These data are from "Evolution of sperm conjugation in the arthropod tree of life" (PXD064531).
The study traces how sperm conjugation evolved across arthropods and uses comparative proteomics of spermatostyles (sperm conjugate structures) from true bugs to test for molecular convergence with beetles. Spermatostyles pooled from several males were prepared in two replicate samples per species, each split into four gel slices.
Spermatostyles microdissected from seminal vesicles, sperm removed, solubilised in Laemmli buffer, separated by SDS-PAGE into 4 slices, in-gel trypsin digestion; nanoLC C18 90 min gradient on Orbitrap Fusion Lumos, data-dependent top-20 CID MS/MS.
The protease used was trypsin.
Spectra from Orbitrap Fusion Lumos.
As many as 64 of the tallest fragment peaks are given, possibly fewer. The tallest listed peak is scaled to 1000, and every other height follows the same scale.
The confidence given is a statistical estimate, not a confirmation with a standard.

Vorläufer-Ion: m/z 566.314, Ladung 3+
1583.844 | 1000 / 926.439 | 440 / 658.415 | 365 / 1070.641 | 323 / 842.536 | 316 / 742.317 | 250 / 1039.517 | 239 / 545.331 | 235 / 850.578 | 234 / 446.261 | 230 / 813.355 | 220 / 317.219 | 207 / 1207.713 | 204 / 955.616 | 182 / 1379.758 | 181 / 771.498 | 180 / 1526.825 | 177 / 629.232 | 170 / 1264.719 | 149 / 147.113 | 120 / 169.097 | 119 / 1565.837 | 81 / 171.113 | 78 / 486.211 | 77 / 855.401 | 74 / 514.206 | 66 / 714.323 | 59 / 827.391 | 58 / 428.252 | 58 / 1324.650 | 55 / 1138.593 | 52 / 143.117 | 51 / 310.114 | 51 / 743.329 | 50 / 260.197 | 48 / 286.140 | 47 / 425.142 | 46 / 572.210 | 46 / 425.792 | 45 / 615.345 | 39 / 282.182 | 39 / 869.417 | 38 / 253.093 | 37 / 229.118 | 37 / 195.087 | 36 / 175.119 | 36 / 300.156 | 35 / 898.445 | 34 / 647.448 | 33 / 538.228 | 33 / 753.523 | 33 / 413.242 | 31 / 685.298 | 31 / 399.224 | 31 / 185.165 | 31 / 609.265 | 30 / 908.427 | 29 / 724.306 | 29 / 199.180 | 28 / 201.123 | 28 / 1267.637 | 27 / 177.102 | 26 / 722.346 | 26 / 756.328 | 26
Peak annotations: 147.113 y1 +K | 260.197 y2 +L | 317.219 y3 +G | 446.261 y4 +E | 545.331 y5 +V | 658.415 y6 +L | 771.498 y7 +I | 842.536 y8 +A | 955.616 y9 +I | 1070.641 y10 +D | 1207.713 y11 +H | 1264.719 y12 +G | 1379.758 y13 +D | 1526.825 y14 +F | 1583.844 y15 +G | 171.113 b2 +IG | 742.317 b7 | 855.401 b8 +I | 926.439 b9 +A | 1039.517 b10 +I | 428.252 y4-H2O | 1565.837 y15-H2O | 724.306 b7-H2O | 908.427 b9-H2O | 143.117 a2 | 714.323 a7 | 898.445 a9 | 195.087 GH internal | 201.123 DI-CO internal | 229.118 DI internal | 253.093 HD internal | 286.140 VEG internal | 300.156 DIA internal | 310.114 DGH internal | 399.224 LVEG internal | 413.242 DIAI internal | 425.142 DGHD internal
Peptide call: IGFDGHDIAILVEGLK
Confidence: high
Molecular formula: C78H125N19O23; Monoisotopic mass: 1695.9196 Da; Matched intensity: 77%; From protein: Leucine-rich repeat-containing protein 34 (g.22984, A0A1B6GN70); Order not shown by the fragments: none